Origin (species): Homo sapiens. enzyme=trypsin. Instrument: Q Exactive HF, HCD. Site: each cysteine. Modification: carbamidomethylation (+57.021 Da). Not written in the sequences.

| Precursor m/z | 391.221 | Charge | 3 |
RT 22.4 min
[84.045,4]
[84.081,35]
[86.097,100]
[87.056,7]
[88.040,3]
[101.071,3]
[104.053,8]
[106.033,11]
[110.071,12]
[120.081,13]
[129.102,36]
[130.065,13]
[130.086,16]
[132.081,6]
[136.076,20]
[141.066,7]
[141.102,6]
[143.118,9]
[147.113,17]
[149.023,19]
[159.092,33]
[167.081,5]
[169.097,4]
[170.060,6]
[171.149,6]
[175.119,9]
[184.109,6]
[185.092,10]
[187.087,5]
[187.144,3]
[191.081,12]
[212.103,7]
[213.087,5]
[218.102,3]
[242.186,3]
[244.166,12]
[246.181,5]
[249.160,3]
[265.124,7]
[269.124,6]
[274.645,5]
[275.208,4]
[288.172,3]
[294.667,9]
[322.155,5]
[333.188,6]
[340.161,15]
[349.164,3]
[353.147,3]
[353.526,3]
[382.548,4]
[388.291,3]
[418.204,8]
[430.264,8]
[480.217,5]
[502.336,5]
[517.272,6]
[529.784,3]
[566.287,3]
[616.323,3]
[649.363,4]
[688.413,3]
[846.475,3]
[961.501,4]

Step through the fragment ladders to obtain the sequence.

A neutral mass of 1170.641 Da follows from the precursor at m/z 391.221 with charge 3+.

y series, C-terminal end first, starting from the mass of water plus a proton (19.018):
y1 147.113: +128.095 = K
y2 275.208: +128.095 = K
y3 388.291: +113.083 = L/I
y4 502.336: +114.045 = N
y5 688.413: +186.077 = W
y7 846.475: +158.062 = possibly A + S, or G + T (order not shown)
y8 961.501: +115.026 = D
Interval from the last y ion to the full peptide (MH+): 210.15 = possibly L/I + P (order not shown)

So far the sequence reads [gap 210.15]D[gap 158.062]WNLKK, with masses in place of the unread parts. L = Leu or Ile.

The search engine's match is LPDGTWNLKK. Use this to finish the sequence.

LP weighs 210.137, for the gap of 210.15.
GT weighs 158.069, for the gap of 158.062.
Calculated mass 1170.640 Da; observed 1170.641 Da.

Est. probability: 0.99
Assigned peaks: imm(K-NH3) = 84.08, imm(L/I) = 86.10, imm(N) = 87.06, imm(D) = 88.04, y(1)-H2O = 129.10, y(1)-NH3 = 130.09, y(1) = 147.11, imm(W) = 159.09, y(2) = 275.21, y(9)+++ = 353.53, y(3) = 388.29, y(4) = 502.34, y(9)++ = 529.78, y(5) = 688.41, y(7) = 846.48, y(8) = 961.50